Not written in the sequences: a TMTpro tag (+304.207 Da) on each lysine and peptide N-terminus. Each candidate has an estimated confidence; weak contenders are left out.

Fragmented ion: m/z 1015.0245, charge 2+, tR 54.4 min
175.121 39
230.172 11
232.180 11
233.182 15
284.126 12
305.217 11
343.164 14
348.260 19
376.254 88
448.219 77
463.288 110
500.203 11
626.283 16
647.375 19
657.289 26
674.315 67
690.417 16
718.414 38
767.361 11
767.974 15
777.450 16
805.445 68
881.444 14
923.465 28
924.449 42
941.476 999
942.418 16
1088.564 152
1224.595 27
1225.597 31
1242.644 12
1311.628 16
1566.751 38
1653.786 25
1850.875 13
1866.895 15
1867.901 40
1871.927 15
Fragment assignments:
ion	m/z
y(1)	175.121
y(4)	448.219
y(6)	674.315
y(9)	941.476
y(12)	1224.595
y(13)	1311.628
y(16)	1566.751
y(17)	1653.786
b(1)	376.254
b(2)	463.288
b(4)	647.375
b(5)	718.414
b(6)	805.445
b(9)	1088.564
b(11)	1242.644
y(6)-NH3	657.289
y(9)-H2O	923.465
y(9)-NH3	924.449
a(1)	348.260
a(5)	690.417
a(6)	777.450
int. PAD	284.126
int. SPSA	343.164
int. PEGSE	500.203
intact tag	305.217
y(12) 13C	1225.597
Sequences that fit: {"ASPSASPADPGLPEGSER": 0.99}
Mods: only the fixed ones | Calculated mass: 2028.0085 Da | Precursor error: +12.8 ppm | Backbone bonds with an ion: 10 of 17 | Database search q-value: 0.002 | Source protein: Regulator of G-protein signaling 20 (Rgs20, Q9QZB1) | Residues: 12-29

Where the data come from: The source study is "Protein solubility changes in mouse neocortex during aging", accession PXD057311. Organism: Mus musculus. Sample details: run type: fraction series; material: neocortex; fraction: basic pH fraction 30. Digestion of the proteins employed trypsin. Acquired on Orbitrap Exploris 480 with HCD.